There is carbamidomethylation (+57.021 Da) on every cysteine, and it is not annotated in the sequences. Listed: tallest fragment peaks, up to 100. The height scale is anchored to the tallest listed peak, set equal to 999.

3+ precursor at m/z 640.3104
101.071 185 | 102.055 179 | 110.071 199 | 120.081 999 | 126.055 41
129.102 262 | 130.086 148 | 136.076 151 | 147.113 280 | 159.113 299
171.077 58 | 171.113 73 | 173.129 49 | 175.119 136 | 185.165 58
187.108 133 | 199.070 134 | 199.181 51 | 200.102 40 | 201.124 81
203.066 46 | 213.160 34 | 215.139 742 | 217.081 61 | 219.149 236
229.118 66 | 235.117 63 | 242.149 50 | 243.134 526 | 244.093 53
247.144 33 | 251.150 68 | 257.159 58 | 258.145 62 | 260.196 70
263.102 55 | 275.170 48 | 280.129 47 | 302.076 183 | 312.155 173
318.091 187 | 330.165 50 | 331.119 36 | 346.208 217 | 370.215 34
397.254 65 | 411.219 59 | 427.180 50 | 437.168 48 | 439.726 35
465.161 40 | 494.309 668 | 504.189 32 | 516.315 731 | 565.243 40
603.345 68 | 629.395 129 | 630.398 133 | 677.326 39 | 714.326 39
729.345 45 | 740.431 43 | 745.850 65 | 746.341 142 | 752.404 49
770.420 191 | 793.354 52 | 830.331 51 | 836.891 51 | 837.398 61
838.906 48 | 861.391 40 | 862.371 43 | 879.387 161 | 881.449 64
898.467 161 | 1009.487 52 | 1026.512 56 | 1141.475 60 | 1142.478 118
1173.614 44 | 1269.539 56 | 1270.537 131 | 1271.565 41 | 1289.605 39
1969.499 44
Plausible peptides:
1. LESVSDDFQQEFPHIK - 99%
Mods: none | Molecular formula: C86H127N21O29 | Calculated mass: 1917.9109 Da | Precursor error: -0.8 ppm | Cleavages seen: 10 of 15 | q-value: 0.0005 | Residues the ladder does not order: L1-E2, S5-D7, F8-Q9, E11-F12
Interpreted peaks:
imm. F	120.081
a2	215.139
y4	494.309
b2	243.134
int(SV-CO)	159.113
y1	147.113
y1-H2O	129.102
imm. H	110.071
y6	770.420
int(SDD)	318.091
imm. Q	101.071
imm. E	102.055
b3-H2O	312.155
y7	898.467
y1-NH3	130.086
int(ES-H2O)	199.070
int(SV)	187.108
y2	260.196
int(HI)	251.150
y3	397.254
y12 2+	745.850
y7-NH3	881.449
int(PH)	235.117
int(ES)	217.081
b4-H2O	411.219
int(DF)	263.102
b3	330.165
y6-H2O	752.404
y14 2+	838.906
int(SD)	203.066
y9	1173.614
int(SDDF)	465.161

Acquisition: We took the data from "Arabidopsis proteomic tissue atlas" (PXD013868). Origin (species): Arabidopsis thaliana. Recorded for this sample: strain: Columbia-0; genotype: wild type. Proteolysis: trypsin. Run on Q Exactive HF, fragmented with HCD.